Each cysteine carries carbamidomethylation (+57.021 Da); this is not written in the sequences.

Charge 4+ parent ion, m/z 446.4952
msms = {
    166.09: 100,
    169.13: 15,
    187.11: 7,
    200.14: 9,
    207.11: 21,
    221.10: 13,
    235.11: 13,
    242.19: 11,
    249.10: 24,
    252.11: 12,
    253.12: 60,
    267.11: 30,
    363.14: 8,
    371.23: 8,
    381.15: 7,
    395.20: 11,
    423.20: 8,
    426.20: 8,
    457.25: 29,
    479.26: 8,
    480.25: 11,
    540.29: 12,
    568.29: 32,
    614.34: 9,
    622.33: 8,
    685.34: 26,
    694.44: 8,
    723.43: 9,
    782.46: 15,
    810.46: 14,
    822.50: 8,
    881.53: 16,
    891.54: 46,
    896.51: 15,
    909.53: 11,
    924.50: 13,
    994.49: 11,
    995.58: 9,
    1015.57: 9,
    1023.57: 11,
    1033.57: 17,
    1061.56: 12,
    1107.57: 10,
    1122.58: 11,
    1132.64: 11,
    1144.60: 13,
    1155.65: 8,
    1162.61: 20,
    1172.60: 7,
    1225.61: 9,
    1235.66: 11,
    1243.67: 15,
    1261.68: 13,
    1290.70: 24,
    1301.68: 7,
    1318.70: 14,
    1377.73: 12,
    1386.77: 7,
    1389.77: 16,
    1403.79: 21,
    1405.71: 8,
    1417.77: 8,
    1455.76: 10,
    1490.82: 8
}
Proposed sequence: LKEHNSGANRKPVVSF
Certainty: good, 90%
PTMs: none
Formula: C78H127N25O23
Calculated monoisotopic mass: 1781.9537 Da
Mass error: -1.1 ppm
Bonds covered: 7 of 15
Protein: Succinate--CoA ligase [ADP/GDP-forming] subunit alpha, mitochondrial (sucl-1, P53596)
Observed mass: 1781.952 Da
Order not shown by the fragments: L1-K2, H4-N5, S6-R10, P12-V14
Fragment ions:
166.09: y1
235.11: y2-H2O
242.19: b2
253.12: y2
363.14: internal EHN-H2O
371.23: b3
381.15: internal EHN
395.20: internal KEH
622.33: b5
1107.57: b10
1235.66: b11

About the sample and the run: Biological source: Caenorhabditis elegans. The sample: strain: syp-4::ha(ie29); gfp::cosa-1(meIs8); genotype: HA-tagged SYP-4, GFP-tagged COSA-1; material: meiotic nuclei from germline; time: young adult (48 hours after L1); medium: peptone-enriched nematode growth medium with E. coli OP50; treatment: bait: anti-HA antibody (SYP-4::HA); extract: anti-HA immunoprecipitation, in-gel digestion. Proteolysis was carried out with chymotrypsin.